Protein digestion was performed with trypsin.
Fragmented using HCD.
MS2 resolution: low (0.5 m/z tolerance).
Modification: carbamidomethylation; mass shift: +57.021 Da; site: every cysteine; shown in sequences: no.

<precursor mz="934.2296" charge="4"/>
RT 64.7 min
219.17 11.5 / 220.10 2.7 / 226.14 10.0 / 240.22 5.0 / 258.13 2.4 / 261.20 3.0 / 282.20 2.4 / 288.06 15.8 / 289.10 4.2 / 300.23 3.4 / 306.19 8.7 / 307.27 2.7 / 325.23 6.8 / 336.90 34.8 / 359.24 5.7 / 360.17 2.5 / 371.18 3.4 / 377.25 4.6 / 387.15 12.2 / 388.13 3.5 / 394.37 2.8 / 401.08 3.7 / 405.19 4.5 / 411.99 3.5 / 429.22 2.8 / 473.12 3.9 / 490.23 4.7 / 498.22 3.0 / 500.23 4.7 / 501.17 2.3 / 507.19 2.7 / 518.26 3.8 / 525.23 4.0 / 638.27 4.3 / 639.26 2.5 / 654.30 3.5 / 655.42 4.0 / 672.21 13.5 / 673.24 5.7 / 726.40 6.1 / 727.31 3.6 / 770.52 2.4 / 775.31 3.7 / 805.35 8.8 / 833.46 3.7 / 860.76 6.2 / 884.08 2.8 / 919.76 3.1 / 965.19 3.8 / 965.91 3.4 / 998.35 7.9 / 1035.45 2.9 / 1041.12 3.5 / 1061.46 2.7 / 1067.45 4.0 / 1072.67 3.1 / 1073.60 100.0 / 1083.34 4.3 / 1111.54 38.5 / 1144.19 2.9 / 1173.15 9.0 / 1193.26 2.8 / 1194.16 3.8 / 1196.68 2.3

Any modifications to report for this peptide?
None.

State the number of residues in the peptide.
Residue count: 34.

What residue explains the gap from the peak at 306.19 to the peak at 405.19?
Subtraction gives 99.00, which matches the residue mass of valine (V) (99.07).

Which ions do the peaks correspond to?
1111.54 y20^2+ | 336.90 y5^2+ | 288.06 b3-H2O or y4^2+ | 672.21 y5 | 387.15 b4-H2O | 219.17 b2 | 306.19 b3 | 673.24 y5 13C | 405.19 b4 | 518.26 b5 | 654.30 y5-H2O | 388.13 b4-H2O 13C | 1193.26 y21^2+

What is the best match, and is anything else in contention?
1. FASVLPQVSLIHGYGPTEATVDAAFYVLDPERDR (99%)